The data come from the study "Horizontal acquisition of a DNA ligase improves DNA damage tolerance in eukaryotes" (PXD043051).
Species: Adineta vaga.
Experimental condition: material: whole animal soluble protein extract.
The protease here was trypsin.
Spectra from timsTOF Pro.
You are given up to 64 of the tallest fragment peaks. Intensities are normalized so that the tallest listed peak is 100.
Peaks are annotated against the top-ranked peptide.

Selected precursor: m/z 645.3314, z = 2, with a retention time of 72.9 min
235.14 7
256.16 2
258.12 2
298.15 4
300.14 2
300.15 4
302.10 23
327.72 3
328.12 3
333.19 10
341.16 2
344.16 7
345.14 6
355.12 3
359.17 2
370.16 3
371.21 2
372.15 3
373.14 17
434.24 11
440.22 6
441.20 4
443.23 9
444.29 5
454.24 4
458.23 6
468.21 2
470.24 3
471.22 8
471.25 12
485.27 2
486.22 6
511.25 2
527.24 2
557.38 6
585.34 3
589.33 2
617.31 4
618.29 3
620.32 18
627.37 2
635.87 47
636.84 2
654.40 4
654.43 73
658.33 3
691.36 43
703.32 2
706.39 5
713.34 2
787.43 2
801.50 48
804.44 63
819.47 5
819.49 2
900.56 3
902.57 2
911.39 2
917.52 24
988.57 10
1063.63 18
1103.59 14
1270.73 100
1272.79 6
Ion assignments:
y2	333.19
y3	434.24
y4	620.32
y5	691.36
y6	804.44
y7	917.52
y8	988.57
y9	1103.59
b3	302.10
b4	373.14
b5	486.22
b4-H2O	355.12
b5-H2O	468.21
a4	345.14
a5	458.23
internal-DAI	300.15
internal-AWT-H2O	341.16
internal-AWT	359.17
internal-IAW	371.21
Rank 1: GEDAIIAWTWK
Match probability: 99%
Could also be: -
Mods: none; Mass error: +2.4 ppm; Intensity explained: 38%; Cleavages seen: 8 of 10; Observed mass: 1288.648 Da; Stretches of unproven order: G1-E2, W10-K11